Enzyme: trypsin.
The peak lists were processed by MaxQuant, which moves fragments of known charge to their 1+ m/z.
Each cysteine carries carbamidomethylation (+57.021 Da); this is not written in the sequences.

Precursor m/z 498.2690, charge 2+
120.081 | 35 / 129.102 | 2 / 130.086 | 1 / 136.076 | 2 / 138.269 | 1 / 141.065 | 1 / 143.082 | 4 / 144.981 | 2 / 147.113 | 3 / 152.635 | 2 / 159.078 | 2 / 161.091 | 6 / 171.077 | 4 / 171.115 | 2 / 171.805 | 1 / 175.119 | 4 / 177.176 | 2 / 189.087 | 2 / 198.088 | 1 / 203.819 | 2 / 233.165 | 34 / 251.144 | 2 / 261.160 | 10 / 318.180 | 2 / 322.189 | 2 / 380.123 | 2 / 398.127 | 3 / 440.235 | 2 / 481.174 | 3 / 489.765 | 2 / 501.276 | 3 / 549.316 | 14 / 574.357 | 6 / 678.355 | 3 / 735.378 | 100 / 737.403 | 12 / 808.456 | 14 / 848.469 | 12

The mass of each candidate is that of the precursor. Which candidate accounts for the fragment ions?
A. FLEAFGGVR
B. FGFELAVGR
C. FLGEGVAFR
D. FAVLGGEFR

Option: C; peptide: FLGEGVAFR. Count the b and y ions that match: 4 for A, 2 for B, 8 for C and 5 for D.

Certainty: 99%
Assigned peaks: 120.08 immonium F, 175.12 y1, 233.17 a2, 261.16 b2, 318.18 b3, 322.19 y2, 489.77 precursor-NH3++, 549.32 y5, 678.36 y6, 735.38 y7, 848.47 y8